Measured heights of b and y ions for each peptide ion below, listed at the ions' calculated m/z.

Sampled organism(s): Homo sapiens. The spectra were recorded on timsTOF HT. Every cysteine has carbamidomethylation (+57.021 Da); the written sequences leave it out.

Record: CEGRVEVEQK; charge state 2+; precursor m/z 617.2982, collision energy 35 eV
503.203 / 100 "b4"
959.425 / 90 "b8"
830.383 / 82 "b7"
731.314 / 70 "b6"
602.271 / 62 "b5"
944.516 / 52 "y8"
404.214 / 37 "y3"
1087.484 / 33 "b9"
275.171 / 26 "y2"

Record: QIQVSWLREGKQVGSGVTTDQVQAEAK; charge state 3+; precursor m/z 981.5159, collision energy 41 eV
1090.537 / 100 "y10"
663.370 / 95 "b11++"
1390.681 / 87 "y14"
776.933 / 79 "b13++"
556.309 / 78 "b5"
370.208 / 75 "b3"
745.378 / 73 "y15++"
977.529 / 71 "b18++"
1149.595 / 70 "b21++"
901.966 / 66 "y18++"
1237.635 / 66 "y23++"
1351.199 / 64 "y25++"
599.322 / 62 "b10++"
927.005 / 61 "b17++"
1263.159 / 61 "b23++"
1085.566 / 60 "b20++"
873.455 / 59 "y17++"
727.399 / 58 "b12++"
1617.808 / 58 "y16"
418.230 / 56 "y4"
645.357 / 54 "y6"
805.444 / 53 "b14++"
1246.627 / 51 "y12"
1101.080 / 44 "y21++"
742.388 / 43 "b6"
1189.606 / 42 "y11"
773.415 / 41 "y7"
1194.119 / 39 "y22++"
1197.637 / 37 "b10"
469.277 / 35 "b4"
1044.538 / 35 "y20++"
989.490 / 32 "y9"
1325.732 / 32 "b11"
546.288 / 31 "y5"
667.333 / 29 "y13++"

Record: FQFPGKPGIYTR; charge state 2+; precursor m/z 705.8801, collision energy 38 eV
706.388 / 100 "y6"
609.336 / 36 "y5"
988.557 / 34 "y9"
439.230 / 30 "y3"
276.134 / 28 "b2"
1135.626 / 23 "y10"
423.203 / 17 "b3"
891.505 / 15 "y8"

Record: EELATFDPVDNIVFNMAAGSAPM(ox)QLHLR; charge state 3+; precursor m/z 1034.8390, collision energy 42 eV
491.269 / 100 "y8++"
443.214 / 93 "b4"
259.092 / 75 "b2"
1206.594 / 62 "y22++"
1280.128 / 61 "y23++"
1149.080 / 60 "y21++"
1330.652 / 51 "y24++"
372.177 / 47 "b3"
425.262 / 47 "y3"
544.261 / 43 "b5"
806.357 / 43 "b7"
993.506 / 43 "y18++"
910.493 / 41 "y7"
1366.170 / 40 "y25++"
1051.020 / 40 "y19++"
756.874 / 39 "y14++"
879.943 / 38 "y16++"
1100.554 / 35 "y20++"
691.330 / 34 "b6"
981.530 / 33 "y8"
1196.620 / 31 "y11"
634.332 / 30 "y12++"
1443.700 / 30 "b13"
598.814 / 30 "y11++"
903.409 / 29 "b8"
563.295 / 26 "y10++"
1422.712 / 25 "y26++"
538.346 / 24 "y4"
1125.583 / 20 "y10"
1398.698 / 19 "y13"
1267.658 / 17 "y12"

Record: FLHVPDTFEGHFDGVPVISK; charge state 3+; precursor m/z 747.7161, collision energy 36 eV
872.931 / 100 "y16++"
398.219 / 68 "b3"
543.350 / 35 "y5"
497.287 / 34 "b4"
922.465 / 20 "y17++"
961.535 / 19 "y9"
814.467 / 16 "y8"
849.899 / 12 "b15++"
578.311 / 10 "y11++"
347.229 / 9 "y3"
234.145 / 8 "y2"
640.807 / 7 "b11++"
549.801 / 6 "y10++"
771.854 / 6 "b13++"
714.341 / 6 "b12++"
947.960 / 6 "b17++"
699.440 / 5 "y7"
350.224 / 5 "y7++"
766.891 / 5 "y14++"
824.404 / 4 "y15++"
1086.526 / 4 "b9"
957.483 / 4 "b8"
1098.594 / 4 "y10"
990.994 / 4 "y18++"
1155.616 / 4 "y11"
709.367 / 4 "b6"
1143.547 / 4 "b10"
898.426 / 4 "b16++"
642.833 / 4 "y12++"
543.766 / 3 "b9++"
716.367 / 3 "y13++"
261.160 / 3 "b2"
572.277 / 2 "b10++"
1048.018 / 2 "b19++"
272.179 / 2 "y5++"
479.245 / 2 "b8++"
446.297 / 2 "y4"
800.365 / 2 "b14++"
1698.791 / 2 "b15"
405.711 / 2 "b7++"
1047.536 / 2 "y19++"
1647.801 / 2 "y15"
810.414 / 2 "b7"
1284.658 / 1 "y12"
1431.727 / 1 "y13"
1599.723 / 1 "b14"
642.419 / 1 "y6"
1280.606 / 1 "b11"
594.340 / 1 "b5"
1004.502 / 1 "b18++"
1532.774 / 1 "y14"

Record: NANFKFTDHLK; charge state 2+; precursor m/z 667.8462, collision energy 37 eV
512.283 / 100 "y4"
300.130 / 85 "b3"
760.399 / 78 "y6"
1075.496 / 75 "b9"
888.494 / 73 "y7"
938.437 / 73 "b8"
1149.605 / 72 "y9"
1035.562 / 63 "y8"
397.256 / 58 "y3"
575.294 / 58 "b5"
722.362 / 47 "b6"
613.330 / 44 "y5"

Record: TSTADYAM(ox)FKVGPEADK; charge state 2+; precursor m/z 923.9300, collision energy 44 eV
616.294 / 100 "y6"
710.299 / 88 "b7"
559.272 / 75 "y5"
1208.598 / 66 "y11"
1137.561 / 65 "y10"
1231.566 / 61 "b11"
990.525 / 55 "y9"
476.199 / 48 "b5"
857.335 / 48 "b8"
843.457 / 45 "y8"
1288.588 / 44 "b12"
715.362 / 40 "y7"
1486.688 / 33 "y13"

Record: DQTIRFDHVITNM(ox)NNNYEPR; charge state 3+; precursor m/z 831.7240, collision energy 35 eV
613.320 / 100 "b10++"
663.844 / 78 "b11++"
507.244 / 76 "b8++"
720.865 / 68 "b12++"
556.778 / 64 "b9++"
634.770 / 62 "y10++"
678.321 / 61 "y5"
564.278 / 60 "y4"
1053.442 / 60 "y8"
1013.480 / 59 "b8"
1111.500 / 56 "b18++"
794.383 / 46 "b13++"
876.421 / 46 "b7"
1440.723 / 39 "b12"
906.406 / 36 "y7"
614.326 / 35 "b5"
1167.485 / 34 "y9"
1381.616 / 33 "y11"
908.426 / 25 "b15++"